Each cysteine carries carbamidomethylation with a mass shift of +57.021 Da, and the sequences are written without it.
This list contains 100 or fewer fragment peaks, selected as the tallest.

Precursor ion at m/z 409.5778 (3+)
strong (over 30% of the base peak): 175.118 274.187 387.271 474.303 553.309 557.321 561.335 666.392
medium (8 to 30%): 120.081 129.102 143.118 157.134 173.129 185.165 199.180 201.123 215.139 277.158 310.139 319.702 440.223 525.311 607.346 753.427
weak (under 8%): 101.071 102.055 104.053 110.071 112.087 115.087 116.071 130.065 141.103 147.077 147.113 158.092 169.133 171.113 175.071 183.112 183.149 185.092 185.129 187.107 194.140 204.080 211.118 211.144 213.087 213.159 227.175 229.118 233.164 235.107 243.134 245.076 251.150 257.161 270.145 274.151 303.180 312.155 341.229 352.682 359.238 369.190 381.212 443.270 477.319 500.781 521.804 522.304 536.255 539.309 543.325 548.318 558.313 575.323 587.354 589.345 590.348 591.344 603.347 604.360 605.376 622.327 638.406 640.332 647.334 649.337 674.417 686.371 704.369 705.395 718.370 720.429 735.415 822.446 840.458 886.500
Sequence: LARPDLSSLVR, probability 0.99
Modifications: none; Chemical formula: C53H95N17O16; Calculated monoisotopic mass: 1225.7143 Da; Error: -2.2 ppm; Matched intensity: 67%; Bond coverage: 9 of 10; Measured neutral mass: 1225.712 Da
Annotated peaks:
m/z 112.09: imm(R-NH3)
m/z 147.08: int SS-CO
m/z 157.13: a2
m/z 158.09: y1-NH3
m/z 173.13: int LS-CO
m/z 175.07: int SS
m/z 175.12: y1
m/z 183.11: int LS-H2O
m/z 185.09: int PD-CO
m/z 185.13: b2
m/z 185.17: int LV-CO
m/z 194.14: y3^2
m/z 201.12: int LS
m/z 213.09: int PD
m/z 213.16: int LV
m/z 229.12: int DL
m/z 257.16: y2-NH3
m/z 274.19: y2
m/z 277.16: b5^2
m/z 341.23: b3
m/z 369.19: int RPD
m/z 387.27: y3
m/z 440.22: int ARPD
m/z 474.30: y4
m/z 521.80: y9^2
m/z 522.30: y9^2 13C
m/z 525.31: a5
m/z 543.33: y5-H2O
m/z 548.32: y10-H2O^2
m/z 553.31: b5
m/z 557.32: y10^2
m/z 561.34: y5
m/z 666.39: b6
m/z 674.42: y6
m/z 735.42: b7-H2O
m/z 753.43: b7
m/z 822.45: b8-H2O
m/z 840.46: b8
m/z 886.50: y8

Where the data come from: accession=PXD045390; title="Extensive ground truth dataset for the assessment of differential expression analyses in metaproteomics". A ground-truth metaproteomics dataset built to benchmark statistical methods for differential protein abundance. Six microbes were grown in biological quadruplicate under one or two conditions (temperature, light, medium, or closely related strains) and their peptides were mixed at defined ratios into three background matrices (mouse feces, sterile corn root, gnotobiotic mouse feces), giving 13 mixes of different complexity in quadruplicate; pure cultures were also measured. Cleavage enzyme: trypsin. Precursors were fragmented using HCD; instrument: Orbitrap Exploris 480.